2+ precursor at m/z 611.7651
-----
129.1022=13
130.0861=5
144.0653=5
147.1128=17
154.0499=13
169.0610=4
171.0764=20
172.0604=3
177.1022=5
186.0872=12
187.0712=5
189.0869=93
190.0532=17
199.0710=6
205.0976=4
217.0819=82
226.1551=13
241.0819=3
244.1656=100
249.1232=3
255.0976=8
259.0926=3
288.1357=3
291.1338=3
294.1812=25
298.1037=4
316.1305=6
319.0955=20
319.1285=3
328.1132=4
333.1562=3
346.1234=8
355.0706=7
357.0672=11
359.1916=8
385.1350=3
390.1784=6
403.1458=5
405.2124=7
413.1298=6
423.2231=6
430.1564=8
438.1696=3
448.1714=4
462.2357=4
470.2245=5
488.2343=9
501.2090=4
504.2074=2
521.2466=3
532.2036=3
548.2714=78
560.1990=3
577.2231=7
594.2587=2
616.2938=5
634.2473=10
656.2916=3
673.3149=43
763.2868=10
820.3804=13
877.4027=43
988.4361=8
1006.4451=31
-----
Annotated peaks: y_2 = 244.1656, a_2 = 189.0869, b_2 = 217.0819, y_8 = 877.4027, y_6 = 673.3149, y_9 = 1006.4451, y_1 = 147.1128, y_2-H2O = 226.1551, y_1-H2O = 129.1022, y_7 = 820.3804, int. GQ = 186.0872, y_4 = 488.2343, b_3 = 346.1234, y_3 = 359.1916, int. GQED = 430.1564, y_9-H2O = 988.4361, b_2-H2O = 199.0710, int. GFGQ = 390.1784, int. GF-CO = 177.1022, int. EG = 187.0712, y_1-NH3 = 130.0861, b_4 = 403.1458, y_4-H2O = 470.2245, y_5 = 616.2938, int. EG-H2O = 169.0610, int. GF = 205.0976, b_3-H2O = 328.1132, int. EE-H2O = 241.0819, int. EE = 259.0926, y_6-NH3 = 656.2916, b_4-H2O = 385.1350, int. FGQ = 333.1562, b_5-H2O = 532.2036
Likeliest peptide: SEEGFGQEDPK
Estimated confidence: 99%
Modified residues: none
Formula: C51H75N13O22
Mass error: +0.6 ppm
Matched intensity: 66%
Cleavages seen: 9 of 10
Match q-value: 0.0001
Measured neutral mass: 1221.516 Da
Order not fixed by the main ion series: S1-E2

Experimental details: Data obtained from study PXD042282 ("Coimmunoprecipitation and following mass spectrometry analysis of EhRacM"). This sample is of Entamoeba histolytica HM-1:IMSS origin. Recorded for this sample: strain: HM-1:IMSS; material: trophozoites; genotype: empty vector (pEhEx-HA mock); treatment: DSP crosslinking; medium: BIS medium; extract: anti-HA co-immunoprecipitation eluate. For digestion, trypsin was used. Instrument: Orbitrap Fusion Lumos.